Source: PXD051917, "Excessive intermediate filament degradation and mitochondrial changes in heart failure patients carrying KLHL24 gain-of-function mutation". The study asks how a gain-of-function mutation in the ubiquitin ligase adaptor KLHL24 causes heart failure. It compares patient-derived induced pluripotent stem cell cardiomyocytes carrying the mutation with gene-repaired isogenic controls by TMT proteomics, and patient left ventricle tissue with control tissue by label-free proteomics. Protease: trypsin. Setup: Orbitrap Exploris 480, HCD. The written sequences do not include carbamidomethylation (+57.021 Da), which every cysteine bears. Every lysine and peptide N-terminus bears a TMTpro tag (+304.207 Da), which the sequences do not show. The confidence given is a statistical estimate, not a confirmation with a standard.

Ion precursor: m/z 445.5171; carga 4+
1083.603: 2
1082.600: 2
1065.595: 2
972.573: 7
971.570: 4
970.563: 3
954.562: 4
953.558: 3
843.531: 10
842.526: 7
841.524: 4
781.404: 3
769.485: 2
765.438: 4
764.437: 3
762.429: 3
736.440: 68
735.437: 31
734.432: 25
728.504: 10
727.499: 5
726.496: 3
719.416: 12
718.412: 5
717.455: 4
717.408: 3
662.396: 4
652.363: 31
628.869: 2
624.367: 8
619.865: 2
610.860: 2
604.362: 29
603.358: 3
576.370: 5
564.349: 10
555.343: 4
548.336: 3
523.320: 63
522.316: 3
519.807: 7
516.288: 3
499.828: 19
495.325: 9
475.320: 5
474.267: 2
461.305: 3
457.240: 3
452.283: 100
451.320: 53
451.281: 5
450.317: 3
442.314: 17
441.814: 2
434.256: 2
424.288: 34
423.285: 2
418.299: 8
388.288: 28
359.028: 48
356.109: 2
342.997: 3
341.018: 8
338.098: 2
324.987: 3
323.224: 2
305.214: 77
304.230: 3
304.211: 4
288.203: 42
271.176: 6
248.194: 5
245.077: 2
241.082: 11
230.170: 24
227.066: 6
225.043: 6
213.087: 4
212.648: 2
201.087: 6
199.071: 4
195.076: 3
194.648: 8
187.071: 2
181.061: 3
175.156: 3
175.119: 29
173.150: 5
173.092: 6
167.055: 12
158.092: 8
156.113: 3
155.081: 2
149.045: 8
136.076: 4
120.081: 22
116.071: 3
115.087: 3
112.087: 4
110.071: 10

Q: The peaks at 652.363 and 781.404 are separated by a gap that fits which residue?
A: The spacing comes out at 129.041. That corresponds to glutamate (E), residue mass 129.043.

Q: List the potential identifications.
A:
1. FAEEDKK	confident, 99%

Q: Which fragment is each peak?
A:
F immonium 120.081
intact tag 305.214
a1+ 424.288
y2++ 442.314
y1+ 451.320
b1+ 452.283
a2+ 495.325
y3++ 499.828
b2+ 523.320
y4-H2O++ 555.343
y4++ 564.349
y5-H2O++ 619.865
a3+ 624.367
y5++ 628.869
b3+ 652.363
b4+ 781.404

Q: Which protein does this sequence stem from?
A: Endoplasmic reticulum chaperone BiP (HSPA5, P11021), residues 548 to 554.

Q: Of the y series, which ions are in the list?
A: y1, y2, y3, y4 and y5.

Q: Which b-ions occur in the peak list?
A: b1, b2, b3 and b4.